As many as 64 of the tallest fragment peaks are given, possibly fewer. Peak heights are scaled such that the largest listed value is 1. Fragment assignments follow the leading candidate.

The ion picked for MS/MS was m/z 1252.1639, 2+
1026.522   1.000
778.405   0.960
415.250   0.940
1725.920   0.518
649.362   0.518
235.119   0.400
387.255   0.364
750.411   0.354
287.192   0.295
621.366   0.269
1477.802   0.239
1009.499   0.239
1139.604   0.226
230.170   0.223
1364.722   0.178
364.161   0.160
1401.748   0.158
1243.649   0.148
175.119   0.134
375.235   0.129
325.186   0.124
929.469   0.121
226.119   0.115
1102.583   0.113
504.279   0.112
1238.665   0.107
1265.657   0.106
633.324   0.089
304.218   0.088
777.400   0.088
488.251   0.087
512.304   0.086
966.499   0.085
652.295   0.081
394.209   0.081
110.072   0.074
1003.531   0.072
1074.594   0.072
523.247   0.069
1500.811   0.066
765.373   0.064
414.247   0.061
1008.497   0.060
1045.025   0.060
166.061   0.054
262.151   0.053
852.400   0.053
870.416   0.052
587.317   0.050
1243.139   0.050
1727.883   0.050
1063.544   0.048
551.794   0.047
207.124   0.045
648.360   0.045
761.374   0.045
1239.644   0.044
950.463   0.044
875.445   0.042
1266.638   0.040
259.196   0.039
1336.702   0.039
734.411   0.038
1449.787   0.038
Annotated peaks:
| m/z | ion |
|---|---|
| 175.12 | y1 +R |
| 262.15 | y2 +S |
| 375.24 | y3 +L |
| 504.28 | y4 +E |
| 633.32 | y5 +E |
| 761.37 | y6 +Q |
| 929.47 | y8 +PA |
| 1026.52 | y9 +P |
| 1139.60 | y10 +L |
| 1238.67 | y11 +V |
| 1401.75 | y12 +Y |
| 1500.81 | y13 +V |
| 1725.92 | y15 +PQ |
| 287.19 | b1 +(tmt)-G |
| 415.25 | b2 +Q |
| 512.30 | b3 +P |
| 649.36 | b4 +H |
| 778.41 | b5 +E |
| 1102.58 | b8 +PQV |
| 1265.66 | b9 +Y |
| 1364.72 | b10 +V |
| 1477.80 | b11 +L |
| 1009.50 | y9-NH3 |
| 259.20 | a1 |
| 387.26 | a2 |
| 621.37 | a4 |
| 750.41 | a5 |
| 1074.59 | a8 |
| 1243.65 | prec-NH3++ |
| 207.12 | internal-PH-CO |
| 226.12 | internal-QP |
| 235.12 | internal-PH |
| 325.19 | internal-PQV |
| 364.16 | internal-PHE |
| 394.21 | internal-PPAQ |
| 488.25 | internal-PQVY |
| 523.25 | internal-PPAQE |
| 587.32 | internal-PQVYV |
| 652.30 | internal-PPAQEE |
| 110.07 | imm(H) |
| 230.17 | cleaved tag |
Candidate sequences:
1. (tmt)-GQPHEPQVYVLPPAQEELSR | high
Modified residues: a TMT 6/10/11-plex tag on the N-terminus
Calculated monoisotopic mass: 2502.3070 Da
Mass error: +2.5 ppm
Bonds covered: 17 of 19
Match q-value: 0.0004
Stretches of unproven order: P6-Q7, P13-A14

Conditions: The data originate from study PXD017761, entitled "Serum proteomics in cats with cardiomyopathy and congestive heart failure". The sample under study is from Felis catus. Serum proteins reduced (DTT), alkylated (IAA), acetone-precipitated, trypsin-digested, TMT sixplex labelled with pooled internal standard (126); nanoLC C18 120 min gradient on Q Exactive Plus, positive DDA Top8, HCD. Recorded for this sample: material: serum. The protein sample was treated with trypsin for digestion.